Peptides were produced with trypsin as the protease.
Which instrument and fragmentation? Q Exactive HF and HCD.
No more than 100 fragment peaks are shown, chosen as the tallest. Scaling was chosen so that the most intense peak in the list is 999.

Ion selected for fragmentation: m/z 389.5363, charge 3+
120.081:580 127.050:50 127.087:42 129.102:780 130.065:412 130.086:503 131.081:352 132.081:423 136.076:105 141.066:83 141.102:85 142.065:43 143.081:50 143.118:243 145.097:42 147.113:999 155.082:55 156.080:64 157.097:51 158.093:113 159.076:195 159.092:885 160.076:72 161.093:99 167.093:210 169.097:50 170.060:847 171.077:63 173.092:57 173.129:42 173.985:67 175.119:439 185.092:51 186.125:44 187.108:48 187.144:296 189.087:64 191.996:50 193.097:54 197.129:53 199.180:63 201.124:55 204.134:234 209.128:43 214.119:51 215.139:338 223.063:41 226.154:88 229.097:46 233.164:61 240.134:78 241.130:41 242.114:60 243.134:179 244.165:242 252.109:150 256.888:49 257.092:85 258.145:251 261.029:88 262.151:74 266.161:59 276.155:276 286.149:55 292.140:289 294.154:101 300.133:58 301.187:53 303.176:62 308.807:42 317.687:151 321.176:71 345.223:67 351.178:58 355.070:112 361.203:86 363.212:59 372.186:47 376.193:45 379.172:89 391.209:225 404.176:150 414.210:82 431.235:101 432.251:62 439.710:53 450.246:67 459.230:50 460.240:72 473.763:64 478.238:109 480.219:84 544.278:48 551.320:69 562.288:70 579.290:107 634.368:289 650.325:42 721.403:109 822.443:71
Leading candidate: WSATSPH(cam)VPK, 70%
Annotation:
| m/z | ion |
|---|---|
| 129.102 | y1-H2O |
| 130.086 | y1-NH3 |
| 147.113 | y1 |
| 159.092 | imm(W) |
| 226.154 | y2-H2O |
| 244.165 | y2 |
| 317.687 | y5 2+ |
| 361.203 | y6 2+ |
| 379.172 | int(SPH(cam)) |
| 391.209 | int(PH(cam)V) |
| 478.238 | int(SPH(cam)V) |
| 480.219 | int(TSPH(cam)) |
| 634.368 | y5 |
| 721.403 | y6 |
| 822.443 | y7 |